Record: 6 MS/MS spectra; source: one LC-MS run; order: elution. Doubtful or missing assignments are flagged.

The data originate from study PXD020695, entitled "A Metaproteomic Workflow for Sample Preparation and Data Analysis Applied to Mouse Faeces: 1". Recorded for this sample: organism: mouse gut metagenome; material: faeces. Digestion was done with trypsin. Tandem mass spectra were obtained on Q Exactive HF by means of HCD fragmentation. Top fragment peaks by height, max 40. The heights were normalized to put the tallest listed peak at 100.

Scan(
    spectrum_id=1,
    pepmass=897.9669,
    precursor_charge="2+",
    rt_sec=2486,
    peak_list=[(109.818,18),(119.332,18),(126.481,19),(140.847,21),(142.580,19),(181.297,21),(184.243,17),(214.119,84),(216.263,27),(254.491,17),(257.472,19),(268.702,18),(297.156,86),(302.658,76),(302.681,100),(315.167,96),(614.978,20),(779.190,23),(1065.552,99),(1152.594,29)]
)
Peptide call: VNTISQSPTFTTAGSGVK
Certainty: low, 60%
Competing matches: anything else (low, 40%)
Peak annotations:
b2: 214.12
b3-H2O: 297.16
b3: 315.17
y11: 1065.55
y12: 1152.59

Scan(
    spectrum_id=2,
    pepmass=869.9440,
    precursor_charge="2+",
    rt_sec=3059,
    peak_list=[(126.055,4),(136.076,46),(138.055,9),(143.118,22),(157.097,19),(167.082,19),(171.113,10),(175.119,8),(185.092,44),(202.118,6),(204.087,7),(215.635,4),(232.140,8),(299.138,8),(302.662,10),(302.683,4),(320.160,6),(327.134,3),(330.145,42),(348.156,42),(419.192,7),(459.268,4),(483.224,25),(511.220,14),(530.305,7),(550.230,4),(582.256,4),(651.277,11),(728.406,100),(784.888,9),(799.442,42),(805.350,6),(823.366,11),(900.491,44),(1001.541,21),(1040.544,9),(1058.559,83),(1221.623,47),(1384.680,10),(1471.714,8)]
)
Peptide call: AVPSYYGTTAPTANLGR
Certainty: high, 99%
Competing matches: none found
Precursor error: +2.8 ppm | Order not shown by the fragments: A1-V2, P11-T12, N14-L15
Peak annotations:
imm. Y: 136.08
a2: 143.12
PS-CO internal: 157.10
PS-H2O internal: 167.08
b2: 171.11
y1: 175.12
PS internal: 185.09
y2: 232.14
YY-CO internal: 299.14
YY internal: 327.13
PSY-H2O internal: 330.15
PSY internal: 348.16
y4: 459.27
PSYY internal: 511.22
y5: 530.31
y7: 728.41
y15++: 784.89
y8: 799.44
y9: 900.49
y10: 1001.54
y11-H2O: 1040.54
y11: 1058.56
y12: 1221.62
y13: 1384.68
y14: 1471.71

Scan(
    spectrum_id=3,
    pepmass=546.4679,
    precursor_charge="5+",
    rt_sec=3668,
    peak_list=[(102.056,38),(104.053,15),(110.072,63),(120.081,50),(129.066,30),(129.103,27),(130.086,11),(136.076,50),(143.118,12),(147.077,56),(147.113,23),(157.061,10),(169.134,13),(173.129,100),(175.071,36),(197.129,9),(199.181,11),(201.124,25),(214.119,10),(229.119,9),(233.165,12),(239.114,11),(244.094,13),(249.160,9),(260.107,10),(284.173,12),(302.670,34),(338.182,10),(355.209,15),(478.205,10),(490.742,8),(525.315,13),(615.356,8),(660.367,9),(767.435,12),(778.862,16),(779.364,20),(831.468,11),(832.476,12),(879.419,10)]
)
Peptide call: SSSLYTVHTPVPAGHDYFDEGLAHK
Certainty: fairly high, 90%
Competing matches: none found
Precursor error: +3.7 ppm | Order not shown by the fragments: S3-V11, P12-E20, G21-L22
Peak annotations:
imm. E: 102.06
imm. H: 110.07
imm. F: 120.08
AG internal: 129.07
y1-H2O: 129.10
y1-NH3: 130.09
imm. Y: 136.08
a2: 147.08
y1: 147.11
b2-H2O: 157.06
PV-CO internal: 169.13
SL-CO internal: 173.13
b2: 175.07
PV internal: 197.13
SL internal: 201.12
HT internal: 239.11
b3-H2O: 244.09
y2: 284.17
y3-NH3: 338.18
y3: 355.21
PAGHD internal: 478.21
y5: 525.32
y14++: 778.86
y14++ isotope: 779.36

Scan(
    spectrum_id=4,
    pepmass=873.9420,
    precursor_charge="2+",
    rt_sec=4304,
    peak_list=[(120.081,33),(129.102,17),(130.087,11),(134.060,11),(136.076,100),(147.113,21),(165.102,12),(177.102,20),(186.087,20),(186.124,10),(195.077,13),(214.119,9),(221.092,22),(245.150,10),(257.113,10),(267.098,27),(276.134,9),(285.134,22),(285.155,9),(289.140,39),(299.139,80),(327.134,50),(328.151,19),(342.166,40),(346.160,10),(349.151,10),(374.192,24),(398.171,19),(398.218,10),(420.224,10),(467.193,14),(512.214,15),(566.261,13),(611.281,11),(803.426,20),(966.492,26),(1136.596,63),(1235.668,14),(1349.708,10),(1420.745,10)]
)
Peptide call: YYANVGLYNNSDLIK
Certainty: high, 99%
Competing matches: none found
Precursor error: +4.0 ppm | Order not shown by the fragments: G6-L7, N9-I14
Peak annotations:
y1-H2O: 129.10
y1-NH3: 130.09
imm. Y: 136.08
y1: 147.11
AN internal: 186.09
NV-CO internal: 186.12
NV internal: 214.12
ANV internal: 285.16
a2: 299.14
b2: 327.13
YAN internal: 349.15
b3: 398.17
b4: 512.21
b5: 611.28
y7: 803.43
y8: 966.49
y10: 1136.60
y11: 1235.67
y12: 1349.71
y13: 1420.75

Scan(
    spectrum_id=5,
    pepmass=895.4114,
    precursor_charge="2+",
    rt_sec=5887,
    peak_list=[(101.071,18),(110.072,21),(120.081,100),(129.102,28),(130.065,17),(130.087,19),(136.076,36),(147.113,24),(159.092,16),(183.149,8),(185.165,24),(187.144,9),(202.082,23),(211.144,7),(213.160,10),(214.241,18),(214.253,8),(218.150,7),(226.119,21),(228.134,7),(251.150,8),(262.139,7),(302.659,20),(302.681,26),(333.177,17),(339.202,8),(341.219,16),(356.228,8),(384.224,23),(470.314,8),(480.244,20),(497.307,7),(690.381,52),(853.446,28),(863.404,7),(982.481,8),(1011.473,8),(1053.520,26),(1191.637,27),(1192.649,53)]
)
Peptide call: FSNSDWAEYPLFADK
Certainty: high, 99%
Competing matches: none found
Precursor error: +4.9 ppm | Order not shown by the fragments: F1-W6, P10-L11
Peak annotations:
imm. F: 120.08
y1-H2O: 129.10
y1-NH3: 130.09
imm. Y: 136.08
y1: 147.11
imm. W: 159.09
PL-CO internal: 183.15
SN internal: 202.08
PL internal: 211.14
y2: 262.14
y3: 333.18
y4: 480.24
y6: 690.38
y7: 853.45
y8: 982.48
y9: 1053.52

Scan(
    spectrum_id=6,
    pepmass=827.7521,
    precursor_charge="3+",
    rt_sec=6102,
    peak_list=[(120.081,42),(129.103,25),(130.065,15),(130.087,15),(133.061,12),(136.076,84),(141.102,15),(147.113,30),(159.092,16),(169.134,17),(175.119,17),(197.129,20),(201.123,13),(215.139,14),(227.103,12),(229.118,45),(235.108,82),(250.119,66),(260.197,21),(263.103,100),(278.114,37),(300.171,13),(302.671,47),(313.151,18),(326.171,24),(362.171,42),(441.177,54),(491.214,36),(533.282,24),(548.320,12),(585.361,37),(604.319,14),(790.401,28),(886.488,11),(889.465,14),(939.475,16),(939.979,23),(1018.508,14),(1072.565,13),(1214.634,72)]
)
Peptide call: DFVELPSQINEHWATEPEVLK
Certainty: fairly high, 90%
Competing matches: none found
Precursor error: +4.9 ppm | Order not shown by the fragments: D1-F2, P6-H12, A14-E16, P17-V19
Peak annotations:
imm. F: 120.08
y1-H2O: 129.10
y1-NH3: 130.09
y1: 147.11
imm. W: 159.09
a2: 235.11
y2: 260.20
b2: 263.10
PSQ internal: 313.15
PEV internal: 326.17
b3: 362.17
b4: 491.21
y5: 585.36
y8: 886.49
y16++: 939.48
y16++ isotope: 939.98
y9: 1072.57